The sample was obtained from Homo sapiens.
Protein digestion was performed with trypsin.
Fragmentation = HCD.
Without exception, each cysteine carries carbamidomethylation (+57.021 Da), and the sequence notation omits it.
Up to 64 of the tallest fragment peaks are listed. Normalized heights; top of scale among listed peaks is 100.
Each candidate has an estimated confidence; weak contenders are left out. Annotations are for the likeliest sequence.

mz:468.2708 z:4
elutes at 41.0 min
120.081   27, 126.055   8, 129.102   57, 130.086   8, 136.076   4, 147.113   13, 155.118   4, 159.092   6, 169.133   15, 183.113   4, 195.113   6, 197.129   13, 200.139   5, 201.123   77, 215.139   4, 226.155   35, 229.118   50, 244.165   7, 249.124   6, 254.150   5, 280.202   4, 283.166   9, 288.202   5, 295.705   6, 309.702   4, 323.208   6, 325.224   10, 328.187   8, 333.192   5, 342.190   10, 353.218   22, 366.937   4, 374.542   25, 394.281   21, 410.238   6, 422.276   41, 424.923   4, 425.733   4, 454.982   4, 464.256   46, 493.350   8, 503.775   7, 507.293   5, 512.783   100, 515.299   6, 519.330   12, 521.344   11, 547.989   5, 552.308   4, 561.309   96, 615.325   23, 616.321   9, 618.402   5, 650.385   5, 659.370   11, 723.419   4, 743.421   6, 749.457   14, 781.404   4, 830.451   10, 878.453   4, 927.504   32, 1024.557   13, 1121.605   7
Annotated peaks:
- 512.783: y9²⁺
- 561.309: y10²⁺
- 201.123: a2
- 129.102: y1-H2O
- 229.118: b2
- 464.256: y8²⁺
- 422.276: internal VPKP
- 226.155: internal PK
- 927.504: y8
- 374.542: y10³⁺
- 615.325: y5
- 169.133: internal VP-CO
- 749.457: b7
- 197.129: internal VP
- 147.113: y1
- 1024.557: y9
- 519.330: internal PKPVP
- 659.370: y12²⁺
- 342.190: y9³⁺
- 830.451: y7
- 325.224: internal VPK
- 328.187: b3
- 130.086: y1-NH3
- 503.775: y9-H2O²⁺
- 1121.605: y10
- 195.113: internal PP
- 159.092: imm(W)
- 410.238: internal PPSK
- 323.208: internal PKP
- 743.421: y6
- 650.385: b6
- 547.989: y15³⁺
- 333.192: y2
- 507.293: internal PPPSK
- 552.308: y10-H2O²⁺
- 723.419: y13²⁺
Best hit: N(+0.98)LVPKPVPPPSKPNAWK, probability 99%
Elemental formula: C89H140N22O22
Theoretical neutral mass: 1869.0513 Da
Intensity explained: 79%
Protein: Vasculin-like protein 1 (GPBP1L1, Q9HC44)
Protein positions: 237-253
Neutral mass: 1869.054 Da
Order taken from the database: N1-L2, P13-A15